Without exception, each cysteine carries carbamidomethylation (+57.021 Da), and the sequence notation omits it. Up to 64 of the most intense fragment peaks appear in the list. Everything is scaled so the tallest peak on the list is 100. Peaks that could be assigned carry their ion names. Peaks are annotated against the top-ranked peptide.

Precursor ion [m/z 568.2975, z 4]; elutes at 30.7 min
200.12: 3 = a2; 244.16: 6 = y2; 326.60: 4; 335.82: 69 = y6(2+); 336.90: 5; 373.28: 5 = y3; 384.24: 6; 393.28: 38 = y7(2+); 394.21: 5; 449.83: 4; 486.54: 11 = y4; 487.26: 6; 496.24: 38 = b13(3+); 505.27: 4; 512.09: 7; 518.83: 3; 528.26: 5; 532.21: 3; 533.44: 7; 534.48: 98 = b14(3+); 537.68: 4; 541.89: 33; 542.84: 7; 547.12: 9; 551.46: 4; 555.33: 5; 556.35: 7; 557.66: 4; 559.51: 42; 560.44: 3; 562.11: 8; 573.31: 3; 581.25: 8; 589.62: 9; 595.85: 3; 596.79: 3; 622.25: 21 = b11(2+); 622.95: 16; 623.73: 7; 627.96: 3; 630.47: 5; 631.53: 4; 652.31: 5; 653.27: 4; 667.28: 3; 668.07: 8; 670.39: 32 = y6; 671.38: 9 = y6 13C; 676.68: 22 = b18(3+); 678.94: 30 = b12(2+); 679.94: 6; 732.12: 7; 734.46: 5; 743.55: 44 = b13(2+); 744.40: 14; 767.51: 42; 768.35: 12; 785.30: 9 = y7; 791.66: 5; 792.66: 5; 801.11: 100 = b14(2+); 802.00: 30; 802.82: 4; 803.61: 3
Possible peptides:
* NLLHISHEGLELEDPSLEPK	99%
Mods: none | Elemental formula: C100H160N26O34 | Monoisotopic mass: 2269.1590 Da | Precursor mass error: +0.8 ppm | Neutral mass: 2269.161 Da | Residues whose order the peaks leave open: N1-E11, P15-S16, P19-K20

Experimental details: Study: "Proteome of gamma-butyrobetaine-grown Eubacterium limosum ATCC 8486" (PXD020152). Organism(s): Eubacterium limosum. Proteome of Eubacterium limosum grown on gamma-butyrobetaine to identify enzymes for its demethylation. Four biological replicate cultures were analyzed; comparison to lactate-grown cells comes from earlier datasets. The sample: strain: ATCC 8486; genome: CP019962.1; material: cells; treatment: gamma-butyrobetaine as growth substrate; dose: 50 mM; medium: defined anaerobic low salt medium. Enzyme: trypsin. Acquisition was done on Orbitrap Fusion. MS2 resolution: low (0.5 m/z tolerance).